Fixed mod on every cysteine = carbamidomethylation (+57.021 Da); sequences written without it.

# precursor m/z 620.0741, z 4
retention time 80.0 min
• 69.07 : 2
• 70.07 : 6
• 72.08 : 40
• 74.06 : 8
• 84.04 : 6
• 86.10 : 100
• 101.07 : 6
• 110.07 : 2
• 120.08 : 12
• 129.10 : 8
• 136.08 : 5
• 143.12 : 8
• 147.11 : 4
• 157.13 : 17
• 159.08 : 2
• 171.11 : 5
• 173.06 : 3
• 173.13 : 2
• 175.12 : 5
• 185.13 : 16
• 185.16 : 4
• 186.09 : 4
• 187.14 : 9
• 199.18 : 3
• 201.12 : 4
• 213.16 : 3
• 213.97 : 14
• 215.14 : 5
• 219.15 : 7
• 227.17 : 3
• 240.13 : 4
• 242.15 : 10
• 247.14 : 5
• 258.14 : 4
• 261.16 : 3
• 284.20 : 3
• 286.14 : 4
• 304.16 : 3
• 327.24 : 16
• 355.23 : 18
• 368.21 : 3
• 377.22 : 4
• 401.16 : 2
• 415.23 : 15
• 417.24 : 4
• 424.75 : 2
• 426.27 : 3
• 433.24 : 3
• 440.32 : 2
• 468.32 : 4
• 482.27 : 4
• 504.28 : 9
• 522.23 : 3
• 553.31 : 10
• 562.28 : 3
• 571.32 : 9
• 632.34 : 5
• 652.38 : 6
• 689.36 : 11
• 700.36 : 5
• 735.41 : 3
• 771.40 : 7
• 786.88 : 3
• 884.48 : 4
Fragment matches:
* 70.07 = immonium P
* 72.08 = immonium V
* 74.06 = immonium T
* 84.04 = immonium E-H2O
* 86.10 = immonium L/I
* 101.07 = immonium Q
* 110.07 = immonium H
* 143.12 = int(AV-CO)
* 171.11 = int(AV)
* 173.13 = int(VT-CO)
* 175.12 = y1
* 185.16 = int(LV-CO)
* 186.09 = int(GQ)
* 187.14 = int(TL-CO)
* 201.12 = int(VT)
* 213.16 = int(LV)
* 215.14 = int(TL)
* 242.15 = int(QI)
* 286.14 = int(DAV)
* 304.16 = y2
* 368.21 = b7-H2O++
* 377.22 = b7++
* 417.24 = y3
* 424.75 = b8-H2O++
* 482.27 = b4
* 504.28 = y4
* 553.31 = b5
* 632.34 = y5
* 652.38 = b6
* 689.36 = y6
* 735.41 = b7-H2O
Leading candidate: RPLDAVTLVDNHDTQIGQSLER
Confidence in the match: probable
Alternative assignments: none in contention
Modified residues: none; Elemental formula: C104H173N33O37; Calculated mass: 2476.2670 Da; Mass error: +0.1 ppm; Explained intensity: 58%; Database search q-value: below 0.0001; From protein: Alpha-amylase (CNAG_03146, J9VPG5); Position in protein: 388-409; Organism: Cryptococcus neoformans; Observed mass: 2476.267 Da; Residues whose order the peaks leave open: R1-D4, L8-I16

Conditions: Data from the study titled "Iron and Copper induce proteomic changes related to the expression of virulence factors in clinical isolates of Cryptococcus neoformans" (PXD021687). Species: Cryptococcus neoformans VNI. Sample details: strain: clinical isolate 2807 (VNI); material: cytoplasmic protein extract of yeast cells; medium: minimal medium. The proteins had been digested by trypsin. MS instrument: Q Exactive HF.